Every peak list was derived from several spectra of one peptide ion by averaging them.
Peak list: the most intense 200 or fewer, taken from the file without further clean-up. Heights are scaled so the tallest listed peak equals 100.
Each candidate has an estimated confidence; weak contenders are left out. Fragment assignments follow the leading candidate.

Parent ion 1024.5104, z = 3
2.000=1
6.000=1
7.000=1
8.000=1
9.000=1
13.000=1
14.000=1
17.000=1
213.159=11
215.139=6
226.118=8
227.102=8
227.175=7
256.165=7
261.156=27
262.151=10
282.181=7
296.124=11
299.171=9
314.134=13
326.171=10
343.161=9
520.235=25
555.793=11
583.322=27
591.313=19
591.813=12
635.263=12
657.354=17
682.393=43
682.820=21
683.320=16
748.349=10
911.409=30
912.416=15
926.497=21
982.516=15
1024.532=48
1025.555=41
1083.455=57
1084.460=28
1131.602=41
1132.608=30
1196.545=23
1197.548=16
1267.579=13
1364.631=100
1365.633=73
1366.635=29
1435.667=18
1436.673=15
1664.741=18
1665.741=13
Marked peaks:
262.151  y2
520.235  y4
635.263  y5
748.349  y6
911.409  y7
1083.455  y9
1196.545  y10
1267.579  y11
1364.631  y12
682.820  y12^2
1435.667  y13
1664.741  y15
213.159  b2
657.354  b6
982.516  b9
555.793  b10^2
591.313  b11^2
227.102  int PE
227.175  int LL
282.181  int PAL
299.171  int VQA
326.171  int PEV
343.161  int LND
591.813  b11^2 isotope
683.320  y12^2 isotope
912.416  y7 isotope
1084.460  y9 isotope
1197.548  y10 isotope
1365.633  y12 isotope
1366.635  y12 2nd isotope
1436.673  y13 isotope
1665.741  y15 isotope
Matches:
  VLDSKNPEVQALLNDAPALGDYLDEESR | 99%
PTMs: none | Explained intensity: 68% | Order taken from the database: V1-L2, D3-N6, P7-V9, N14-D15, G20-D21, S27-R28

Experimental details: The sample was obtained from Escherichia coli. MS2 fragmentation method: HCD.